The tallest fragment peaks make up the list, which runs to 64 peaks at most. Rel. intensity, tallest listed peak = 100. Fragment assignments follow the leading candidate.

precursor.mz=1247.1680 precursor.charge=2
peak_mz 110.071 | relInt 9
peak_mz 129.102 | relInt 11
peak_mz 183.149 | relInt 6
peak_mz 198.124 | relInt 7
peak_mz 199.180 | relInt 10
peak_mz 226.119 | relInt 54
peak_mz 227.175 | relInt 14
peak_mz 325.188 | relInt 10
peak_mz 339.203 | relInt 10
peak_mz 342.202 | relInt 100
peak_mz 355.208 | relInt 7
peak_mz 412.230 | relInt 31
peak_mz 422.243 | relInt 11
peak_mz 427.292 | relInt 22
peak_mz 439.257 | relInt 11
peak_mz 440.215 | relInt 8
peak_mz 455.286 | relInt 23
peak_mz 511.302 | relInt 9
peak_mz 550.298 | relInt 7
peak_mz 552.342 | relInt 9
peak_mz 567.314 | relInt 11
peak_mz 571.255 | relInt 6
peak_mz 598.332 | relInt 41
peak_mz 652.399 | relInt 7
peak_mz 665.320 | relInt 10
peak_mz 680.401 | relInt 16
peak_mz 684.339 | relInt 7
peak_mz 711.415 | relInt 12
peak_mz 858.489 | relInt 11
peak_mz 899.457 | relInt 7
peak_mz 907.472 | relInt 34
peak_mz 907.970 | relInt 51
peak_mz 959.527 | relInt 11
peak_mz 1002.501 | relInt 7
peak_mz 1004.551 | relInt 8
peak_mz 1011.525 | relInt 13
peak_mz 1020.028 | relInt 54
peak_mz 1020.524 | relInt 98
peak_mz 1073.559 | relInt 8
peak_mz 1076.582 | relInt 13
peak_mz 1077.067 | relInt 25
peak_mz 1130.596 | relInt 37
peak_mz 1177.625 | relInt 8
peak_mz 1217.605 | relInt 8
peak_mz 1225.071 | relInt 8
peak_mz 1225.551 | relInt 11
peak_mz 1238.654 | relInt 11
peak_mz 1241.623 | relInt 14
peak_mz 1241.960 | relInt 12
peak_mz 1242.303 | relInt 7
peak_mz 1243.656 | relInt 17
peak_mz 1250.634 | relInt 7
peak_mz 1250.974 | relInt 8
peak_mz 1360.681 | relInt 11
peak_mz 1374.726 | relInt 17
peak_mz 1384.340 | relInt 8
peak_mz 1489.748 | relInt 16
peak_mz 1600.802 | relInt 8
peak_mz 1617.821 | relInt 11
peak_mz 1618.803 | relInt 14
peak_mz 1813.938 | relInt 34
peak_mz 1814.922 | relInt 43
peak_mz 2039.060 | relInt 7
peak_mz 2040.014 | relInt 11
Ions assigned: 110.071 [Imm-H]; 129.102 [y1-H2O]; 198.124 [int PQ-CO]; 199.180 [a2]; 226.119 [int PQ]; 227.175 [b2]; 325.188 [int QPV]; 339.203 [int LPQ]; 342.202 [b3]; 355.208 [y3]; 412.230 [y4]; 422.243 [int PQPV]; 427.292 [a4]; 439.257 [int LDLP]; 440.215 [int PVQD]; 455.286 [b4]; 511.302 [y5]; 550.298 [int PQPVQ]; 552.342 [b5]; 571.255 [int PVQDM]; 598.332 [y6]; 652.399 [a6]; 680.401 [b6]; 684.339 [int PVQDML]; 711.415 [y7]; 858.489 [y8]; 907.472 [y17^2+]; 907.970 [y17^2+ iso1]; 959.527 [y9]; 1011.525 [y19-NH3^2+]; 1020.028 [y19^2+]; 1020.524 [y19^2+ iso1]; 1073.559 [y10]; 1076.582 [y20^2+]; 1130.596 [y11]; 1238.654 [parent-NH3^2+]; 1243.656 [y12]; 1250.634 [b11]; 1374.726 [y13]; 1489.748 [y14]; 1600.802 [y15-NH3]; 1617.821 [y15]; 1618.803 [b15-NH3]; 1813.938 [y17]; 2039.060 [y19]
ID: LLDLPQPVQDMLGNTFISVGHAK
ID confidence: very strong
Modified residues: none; Monoisotopic mass: 2492.3097 Da; Precursor mass error: +4.7 ppm; Intensity explained: 80%; Bonds covered: 18 of 22; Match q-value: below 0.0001; Taxon: Akkermansia muciniphila; Neutral mass: 2492.321 Da

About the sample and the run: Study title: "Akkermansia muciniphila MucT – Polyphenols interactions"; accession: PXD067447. The biological source of the sample is Akkermansia muciniphila ATCC BAA-835. Sample conditions: strain: MucT (ATCC BAA-835); material: cells; medium: basal medium; treatment: vehicle control; time: 21 h. Enzymatic digestion was performed using trypsin. Fragment spectra were generated by HCD and measured on Orbitrap Exploris 480.